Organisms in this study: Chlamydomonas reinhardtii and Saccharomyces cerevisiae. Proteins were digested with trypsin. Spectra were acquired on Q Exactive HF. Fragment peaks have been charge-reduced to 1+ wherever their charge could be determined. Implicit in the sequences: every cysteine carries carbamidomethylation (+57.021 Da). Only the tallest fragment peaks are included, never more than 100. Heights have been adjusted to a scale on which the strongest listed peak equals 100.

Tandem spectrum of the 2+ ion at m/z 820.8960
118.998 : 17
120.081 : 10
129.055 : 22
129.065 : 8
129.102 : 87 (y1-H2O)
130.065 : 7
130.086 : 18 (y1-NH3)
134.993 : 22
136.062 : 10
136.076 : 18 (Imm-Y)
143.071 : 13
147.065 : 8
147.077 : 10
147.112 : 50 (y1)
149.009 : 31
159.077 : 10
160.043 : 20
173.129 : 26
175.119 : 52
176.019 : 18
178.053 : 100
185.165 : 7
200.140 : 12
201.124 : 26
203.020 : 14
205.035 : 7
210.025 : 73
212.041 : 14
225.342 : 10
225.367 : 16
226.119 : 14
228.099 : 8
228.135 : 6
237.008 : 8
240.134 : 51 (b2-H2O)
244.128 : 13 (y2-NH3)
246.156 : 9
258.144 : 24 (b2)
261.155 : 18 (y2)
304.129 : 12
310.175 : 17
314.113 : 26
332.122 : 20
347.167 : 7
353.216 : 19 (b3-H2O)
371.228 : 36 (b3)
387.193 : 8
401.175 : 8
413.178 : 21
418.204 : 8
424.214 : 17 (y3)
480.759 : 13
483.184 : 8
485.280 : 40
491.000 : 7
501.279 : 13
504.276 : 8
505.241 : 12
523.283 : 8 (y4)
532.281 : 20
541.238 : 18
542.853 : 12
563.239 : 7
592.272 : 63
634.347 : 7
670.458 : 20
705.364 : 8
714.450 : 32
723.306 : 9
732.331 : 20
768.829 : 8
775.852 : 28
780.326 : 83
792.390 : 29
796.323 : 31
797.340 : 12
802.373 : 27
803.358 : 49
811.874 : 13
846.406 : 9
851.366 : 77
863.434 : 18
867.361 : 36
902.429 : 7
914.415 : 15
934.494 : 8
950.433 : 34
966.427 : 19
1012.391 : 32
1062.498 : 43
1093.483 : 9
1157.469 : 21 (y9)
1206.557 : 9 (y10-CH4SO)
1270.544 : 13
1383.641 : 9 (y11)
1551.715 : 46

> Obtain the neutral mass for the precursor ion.
The expression (m/z − 1.00728) × 2 evaluates to 1639.777 Da.

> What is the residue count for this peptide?
Residues: 13.

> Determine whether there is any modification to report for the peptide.
Yes, list oxidation on M7.

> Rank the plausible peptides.
1. EKLLDEM[+15.9949]QDVYNK [0.99]